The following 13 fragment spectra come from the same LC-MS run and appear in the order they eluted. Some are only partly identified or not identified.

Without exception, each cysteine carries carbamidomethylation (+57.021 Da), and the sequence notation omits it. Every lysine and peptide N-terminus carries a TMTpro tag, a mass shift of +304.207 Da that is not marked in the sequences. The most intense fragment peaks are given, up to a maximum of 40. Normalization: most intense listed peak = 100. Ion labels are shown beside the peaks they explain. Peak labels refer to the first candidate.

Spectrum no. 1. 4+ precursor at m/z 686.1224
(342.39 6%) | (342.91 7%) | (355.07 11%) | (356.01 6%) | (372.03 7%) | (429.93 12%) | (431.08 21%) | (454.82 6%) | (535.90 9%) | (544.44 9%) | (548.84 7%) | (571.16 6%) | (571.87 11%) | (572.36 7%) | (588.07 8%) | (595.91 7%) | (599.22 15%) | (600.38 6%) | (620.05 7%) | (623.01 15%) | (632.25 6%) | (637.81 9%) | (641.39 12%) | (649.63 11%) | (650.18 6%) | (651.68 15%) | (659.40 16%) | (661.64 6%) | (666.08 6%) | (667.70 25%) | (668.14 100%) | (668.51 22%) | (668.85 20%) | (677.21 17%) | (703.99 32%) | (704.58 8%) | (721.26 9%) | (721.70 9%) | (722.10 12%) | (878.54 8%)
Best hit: unassigned

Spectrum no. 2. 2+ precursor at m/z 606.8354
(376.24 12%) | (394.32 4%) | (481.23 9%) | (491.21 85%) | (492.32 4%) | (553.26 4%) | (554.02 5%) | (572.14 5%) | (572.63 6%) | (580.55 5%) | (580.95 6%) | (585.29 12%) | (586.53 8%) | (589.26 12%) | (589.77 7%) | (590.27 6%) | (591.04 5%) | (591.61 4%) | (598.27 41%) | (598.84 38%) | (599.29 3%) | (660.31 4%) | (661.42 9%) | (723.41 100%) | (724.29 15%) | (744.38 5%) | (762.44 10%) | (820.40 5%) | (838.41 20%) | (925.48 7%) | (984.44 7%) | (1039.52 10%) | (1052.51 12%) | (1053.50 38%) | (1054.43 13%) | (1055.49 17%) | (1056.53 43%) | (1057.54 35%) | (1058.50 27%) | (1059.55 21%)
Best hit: unassigned

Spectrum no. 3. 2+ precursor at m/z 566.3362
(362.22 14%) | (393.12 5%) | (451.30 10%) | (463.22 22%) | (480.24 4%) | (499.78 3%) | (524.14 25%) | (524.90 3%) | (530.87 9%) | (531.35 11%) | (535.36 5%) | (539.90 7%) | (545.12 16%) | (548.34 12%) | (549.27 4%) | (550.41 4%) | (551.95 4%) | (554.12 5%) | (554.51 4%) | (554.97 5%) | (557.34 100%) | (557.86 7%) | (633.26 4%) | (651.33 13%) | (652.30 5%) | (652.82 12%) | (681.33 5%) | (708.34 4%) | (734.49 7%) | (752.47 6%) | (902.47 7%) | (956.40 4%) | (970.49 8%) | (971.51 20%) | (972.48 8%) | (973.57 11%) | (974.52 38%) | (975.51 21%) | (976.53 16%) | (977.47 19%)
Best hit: no reliable match

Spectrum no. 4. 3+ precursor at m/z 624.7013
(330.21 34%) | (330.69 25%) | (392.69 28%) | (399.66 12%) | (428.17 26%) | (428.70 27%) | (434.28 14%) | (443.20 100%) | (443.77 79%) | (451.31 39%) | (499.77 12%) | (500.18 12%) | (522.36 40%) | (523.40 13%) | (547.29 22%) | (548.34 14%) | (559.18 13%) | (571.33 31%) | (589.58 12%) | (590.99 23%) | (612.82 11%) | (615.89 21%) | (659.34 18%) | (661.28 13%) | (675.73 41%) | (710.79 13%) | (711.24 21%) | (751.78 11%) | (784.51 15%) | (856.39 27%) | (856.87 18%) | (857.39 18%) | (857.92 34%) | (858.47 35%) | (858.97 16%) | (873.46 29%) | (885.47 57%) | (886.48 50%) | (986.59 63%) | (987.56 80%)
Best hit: not identified

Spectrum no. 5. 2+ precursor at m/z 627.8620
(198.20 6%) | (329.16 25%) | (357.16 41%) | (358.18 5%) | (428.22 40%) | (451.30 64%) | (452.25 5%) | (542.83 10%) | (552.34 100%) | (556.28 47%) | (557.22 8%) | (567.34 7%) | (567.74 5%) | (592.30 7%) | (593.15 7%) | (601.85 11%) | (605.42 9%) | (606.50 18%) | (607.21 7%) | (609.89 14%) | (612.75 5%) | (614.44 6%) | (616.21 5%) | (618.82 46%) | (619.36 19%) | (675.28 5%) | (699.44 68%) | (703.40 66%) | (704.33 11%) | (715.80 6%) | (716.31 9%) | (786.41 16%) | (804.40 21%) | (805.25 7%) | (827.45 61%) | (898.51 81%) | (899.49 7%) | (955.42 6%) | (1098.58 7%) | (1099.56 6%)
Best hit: none found

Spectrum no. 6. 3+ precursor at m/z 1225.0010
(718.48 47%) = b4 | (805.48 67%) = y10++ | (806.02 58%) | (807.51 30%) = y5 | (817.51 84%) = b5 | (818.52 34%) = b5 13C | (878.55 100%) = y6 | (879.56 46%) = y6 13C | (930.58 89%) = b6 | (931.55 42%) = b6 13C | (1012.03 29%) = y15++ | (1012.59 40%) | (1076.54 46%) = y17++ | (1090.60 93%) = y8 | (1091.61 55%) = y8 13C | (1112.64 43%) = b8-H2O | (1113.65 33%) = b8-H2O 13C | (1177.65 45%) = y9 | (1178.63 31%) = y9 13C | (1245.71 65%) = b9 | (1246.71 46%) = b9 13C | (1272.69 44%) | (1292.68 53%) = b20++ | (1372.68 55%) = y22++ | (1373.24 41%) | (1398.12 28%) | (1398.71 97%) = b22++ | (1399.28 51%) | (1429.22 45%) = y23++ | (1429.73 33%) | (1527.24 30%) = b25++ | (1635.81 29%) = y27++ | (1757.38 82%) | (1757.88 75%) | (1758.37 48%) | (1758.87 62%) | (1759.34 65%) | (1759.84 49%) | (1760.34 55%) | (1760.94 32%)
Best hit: VENAVITVDYNGAGLAGDKSPDAGELGK [very likely, 90%]

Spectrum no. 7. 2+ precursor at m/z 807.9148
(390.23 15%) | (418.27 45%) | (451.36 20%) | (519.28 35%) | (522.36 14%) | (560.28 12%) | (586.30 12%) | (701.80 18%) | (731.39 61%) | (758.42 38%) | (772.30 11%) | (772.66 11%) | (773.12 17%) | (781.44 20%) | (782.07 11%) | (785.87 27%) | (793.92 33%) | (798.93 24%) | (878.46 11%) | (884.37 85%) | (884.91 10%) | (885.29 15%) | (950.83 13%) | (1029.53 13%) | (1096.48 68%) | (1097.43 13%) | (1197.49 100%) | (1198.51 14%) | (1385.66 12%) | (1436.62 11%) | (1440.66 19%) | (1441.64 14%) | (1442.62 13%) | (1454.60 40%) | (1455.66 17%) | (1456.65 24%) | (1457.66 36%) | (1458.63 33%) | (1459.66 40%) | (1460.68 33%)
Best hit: no confident match

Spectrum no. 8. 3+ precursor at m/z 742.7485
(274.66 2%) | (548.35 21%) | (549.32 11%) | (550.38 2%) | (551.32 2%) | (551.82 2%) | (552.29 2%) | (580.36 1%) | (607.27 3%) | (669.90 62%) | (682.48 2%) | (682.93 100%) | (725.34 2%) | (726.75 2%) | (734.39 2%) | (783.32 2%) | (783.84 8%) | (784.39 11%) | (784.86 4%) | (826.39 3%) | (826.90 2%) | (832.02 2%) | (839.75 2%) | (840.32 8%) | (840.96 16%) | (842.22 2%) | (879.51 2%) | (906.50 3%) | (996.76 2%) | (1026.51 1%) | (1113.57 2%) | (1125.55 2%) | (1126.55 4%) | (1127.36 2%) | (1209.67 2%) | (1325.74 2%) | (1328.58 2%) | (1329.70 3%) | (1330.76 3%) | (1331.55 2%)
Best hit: no confident match

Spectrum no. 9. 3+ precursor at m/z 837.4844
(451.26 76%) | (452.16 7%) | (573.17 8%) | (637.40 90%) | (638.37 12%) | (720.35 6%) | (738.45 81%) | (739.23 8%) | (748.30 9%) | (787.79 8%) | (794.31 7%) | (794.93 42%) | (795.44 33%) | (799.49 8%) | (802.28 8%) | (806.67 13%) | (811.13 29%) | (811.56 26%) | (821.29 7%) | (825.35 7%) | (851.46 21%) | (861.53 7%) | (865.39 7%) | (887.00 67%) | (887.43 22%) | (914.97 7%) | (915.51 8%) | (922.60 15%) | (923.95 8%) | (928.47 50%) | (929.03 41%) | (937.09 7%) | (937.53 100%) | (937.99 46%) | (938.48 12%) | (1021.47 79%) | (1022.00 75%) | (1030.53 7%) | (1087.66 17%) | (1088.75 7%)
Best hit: unknown

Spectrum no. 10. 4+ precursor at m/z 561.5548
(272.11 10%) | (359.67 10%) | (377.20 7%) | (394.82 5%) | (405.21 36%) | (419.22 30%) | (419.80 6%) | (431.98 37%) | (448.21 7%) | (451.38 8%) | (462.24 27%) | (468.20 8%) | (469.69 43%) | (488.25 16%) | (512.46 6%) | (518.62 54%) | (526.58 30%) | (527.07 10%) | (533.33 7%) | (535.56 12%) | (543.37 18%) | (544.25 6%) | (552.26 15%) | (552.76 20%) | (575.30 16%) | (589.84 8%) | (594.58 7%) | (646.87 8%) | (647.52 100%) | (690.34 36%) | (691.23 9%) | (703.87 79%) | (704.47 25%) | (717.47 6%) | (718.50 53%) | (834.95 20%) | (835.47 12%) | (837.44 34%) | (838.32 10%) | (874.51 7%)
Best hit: unknown

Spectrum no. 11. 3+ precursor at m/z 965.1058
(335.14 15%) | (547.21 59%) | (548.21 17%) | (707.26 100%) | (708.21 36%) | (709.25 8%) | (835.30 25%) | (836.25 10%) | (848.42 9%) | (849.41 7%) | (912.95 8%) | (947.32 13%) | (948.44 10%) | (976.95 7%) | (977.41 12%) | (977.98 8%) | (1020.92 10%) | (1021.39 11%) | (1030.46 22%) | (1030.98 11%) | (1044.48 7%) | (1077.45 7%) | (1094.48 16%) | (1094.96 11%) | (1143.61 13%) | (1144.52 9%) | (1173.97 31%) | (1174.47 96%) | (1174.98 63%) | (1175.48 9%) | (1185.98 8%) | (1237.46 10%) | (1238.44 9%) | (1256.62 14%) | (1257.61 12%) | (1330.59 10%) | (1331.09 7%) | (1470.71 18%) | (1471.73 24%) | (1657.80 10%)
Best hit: unidentified

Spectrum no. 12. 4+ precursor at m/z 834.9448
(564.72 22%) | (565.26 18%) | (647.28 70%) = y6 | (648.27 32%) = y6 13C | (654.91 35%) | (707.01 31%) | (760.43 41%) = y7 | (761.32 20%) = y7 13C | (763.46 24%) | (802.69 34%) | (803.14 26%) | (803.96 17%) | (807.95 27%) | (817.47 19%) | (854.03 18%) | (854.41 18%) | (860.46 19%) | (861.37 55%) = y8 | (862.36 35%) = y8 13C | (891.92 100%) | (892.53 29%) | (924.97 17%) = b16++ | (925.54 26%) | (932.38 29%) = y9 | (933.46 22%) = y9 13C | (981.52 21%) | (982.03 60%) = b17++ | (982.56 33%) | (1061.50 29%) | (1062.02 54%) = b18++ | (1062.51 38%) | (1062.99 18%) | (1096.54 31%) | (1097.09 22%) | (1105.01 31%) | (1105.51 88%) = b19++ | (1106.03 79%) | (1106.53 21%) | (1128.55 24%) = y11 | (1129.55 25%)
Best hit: VGLPLVAVATNLSHDGLCSPVATLDNDAGR [very likely, 90%]

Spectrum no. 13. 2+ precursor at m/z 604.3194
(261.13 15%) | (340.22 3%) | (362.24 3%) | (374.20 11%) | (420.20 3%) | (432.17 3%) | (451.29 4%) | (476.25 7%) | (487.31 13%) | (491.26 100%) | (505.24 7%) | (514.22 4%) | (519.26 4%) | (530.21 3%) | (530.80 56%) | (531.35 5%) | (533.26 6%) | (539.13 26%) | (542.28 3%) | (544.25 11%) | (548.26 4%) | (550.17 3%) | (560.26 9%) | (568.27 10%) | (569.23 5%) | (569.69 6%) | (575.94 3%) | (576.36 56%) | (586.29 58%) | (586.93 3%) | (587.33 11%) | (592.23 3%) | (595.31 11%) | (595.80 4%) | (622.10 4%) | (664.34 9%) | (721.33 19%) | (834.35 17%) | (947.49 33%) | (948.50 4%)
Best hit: no peptide assigned

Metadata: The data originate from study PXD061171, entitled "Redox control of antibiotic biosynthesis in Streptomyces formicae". Organism: Streptomyces formicae. Conditions of this sample: material: whole-cell biomass; medium: SFM agar; time: 5 days growth. Protein cleavage by trypsin. The fragmentation method was CID, and the measurements were made on Orbitrap Eclipse. Fragments were measured at unit resolution, so match them within 0.5 m/z.